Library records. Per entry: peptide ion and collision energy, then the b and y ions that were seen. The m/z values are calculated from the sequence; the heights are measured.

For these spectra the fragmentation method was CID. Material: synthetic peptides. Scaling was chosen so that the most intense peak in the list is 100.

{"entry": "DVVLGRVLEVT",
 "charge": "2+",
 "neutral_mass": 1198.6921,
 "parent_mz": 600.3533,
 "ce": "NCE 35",
 "ions": [[215.103, 5, "b2"], [219.134, 11, "y2"], [314.171, 11, "b3"], [348.177, 28, "y3"], [370.227, 1, "b7 2+"], [387.229, 1, "y7 2+"], [427.255, 9, "b4"], [443.771, 2, "y8 2+"], [461.261, 5, "y4"], [484.277, 18, "b5"], [491.290, 28, "b9 2+"], [493.306, 9, "y9 2+"], [540.824, 93, "b10 2+"], [560.329, 5, "y5"], [640.378, 3, "b6"], [716.430, 3, "y6"], [739.446, 9, "b7"], [773.452, 22, "y7"], [852.530, 100, "b8"], [886.536, 14, "y8"], [981.573, 61, "b9"], [985.604, 5, "y9"], [1080.641, 6, "b10"], [1084.672, 1, "y10"]]}

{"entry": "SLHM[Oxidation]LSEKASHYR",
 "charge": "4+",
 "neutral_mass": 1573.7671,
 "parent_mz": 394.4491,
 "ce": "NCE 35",
 "ions": [[159.085, 1, "y3 3+"], [175.119, 1, "y1"], [201.123, 4, "b2"], [238.124, 1, "y3 2+"], [243.112, 1, "b4 2+"], [254.473, 1, "y6 3+"], [281.640, 1, "y4 2+"], [297.487, 1, "y7 3+"], [299.655, 1, "b5 2+"], [314.829, 1, "b8 3+"], [317.159, 3, "y5 2+"], [326.498, 2, "y8 3+"], [338.182, 6, "y2"], [343.171, 1, "b6 2+"], [364.193, 1, "y9 3+"], [367.518, 1, "b10 3+"], [381.206, 12, "y6 2+"], [413.205, 7, "y10 3+"], [445.728, 3, "y7 2+"], [458.891, 100, "y11 3+"], [467.559, 1, "b12 3+"], [471.739, 1, "b8 2+"], [475.241, 3, "y3"], [485.218, 2, "b4"], [489.244, 5, "y8 2+"], [496.586, 5, "y12 3+"], [545.786, 1, "y9 2+"], [550.774, 1, "b10 2+"], [562.273, 2, "y4"], [598.302, 1, "b5"], [619.303, 2, "y10 2+"], [633.310, 1, "y5"], [685.334, 1, "b6"], [687.833, 1, "y11 2+"], [700.835, 1, "b12 2+"], [744.375, 1, "y12 2+"], [761.405, 1, "y6"], [814.376, 1, "b7"], [977.480, 1, "y8"], [1013.508, 1, "b9"]]}

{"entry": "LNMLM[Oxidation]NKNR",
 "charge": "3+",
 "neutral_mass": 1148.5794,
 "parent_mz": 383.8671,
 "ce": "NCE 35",
 "ions": [[175.119, 2, "y1"], [209.132, 1, "y3 2+"], [228.134, 26, "b2"], [266.154, 3, "y4 2+"], [289.162, 2, "y2"], [339.671, 19, "y5 2+"], [359.175, 5, "b3"], [396.213, 34, "y6 2+"], [431.220, 1, "b7 2+"], [461.733, 100, "y7 2+"], [472.259, 1, "b4"], [488.241, 1, "b8 2+"], [518.755, 82, "y8 2+"], [531.300, 1, "y4"], [619.294, 1, "b5"], [678.335, 1, "y5"], [791.419, 1, "y6"]]}

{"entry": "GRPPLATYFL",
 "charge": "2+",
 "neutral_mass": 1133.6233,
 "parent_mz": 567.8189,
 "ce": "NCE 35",
 "ions": [[214.130, 2, "b2"], [261.163, 1, "b5 2+"], [279.170, 13, "y2"], [311.183, 3, "b3"], [347.206, 1, "b7 2+"], [408.235, 1, "b4"], [428.737, 8, "b8 2+"], [442.234, 4, "y3"], [502.272, 100, "b9 2+"], [521.319, 3, "b5"], [539.308, 1, "y9 2+"], [543.281, 3, "y4"], [592.357, 6, "b6"], [614.318, 1, "y5"], [693.404, 9, "b7"], [727.403, 1, "y6"], [824.455, 1, "y7"], [856.468, 27, "b8"], [921.508, 7, "y8"], [1003.536, 5, "b9"], [1077.609, 1, "y9"]]}

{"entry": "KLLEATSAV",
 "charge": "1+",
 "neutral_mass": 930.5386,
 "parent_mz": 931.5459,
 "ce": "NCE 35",
 "ions": [[276.155, 1, "y3"], [355.270, 1, "b3"], [377.203, 1, "y4"], [448.240, 2, "y5"], [484.313, 9, "b4"], [555.350, 17, "b5"], [577.283, 2, "y6"], [656.398, 22, "b6"], [690.367, 5, "y7"], [743.430, 35, "b7"], [803.451, 1, "y8"], [814.467, 100, "b8"]]}

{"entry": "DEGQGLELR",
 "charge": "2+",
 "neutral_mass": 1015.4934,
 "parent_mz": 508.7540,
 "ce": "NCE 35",
 "ions": [[175.119, 7, "y1"], [245.077, 44, "b2"], [288.203, 20, "y2"], [294.179, 1, "y5 2+"], [302.098, 9, "b3"], [358.208, 2, "y6 2+"], [386.719, 7, "y7 2+"], [417.246, 42, "y3"], [430.157, 33, "b4"], [451.241, 4, "y8 2+"], [487.178, 8, "b5"], [530.330, 13, "y4"], [587.351, 100, "y5"], [600.262, 14, "b6"], [715.410, 11, "y6"], [729.305, 9, "b7"], [772.431, 88, "y7"], [842.389, 7, "b8"], [901.474, 1, "y8"]]}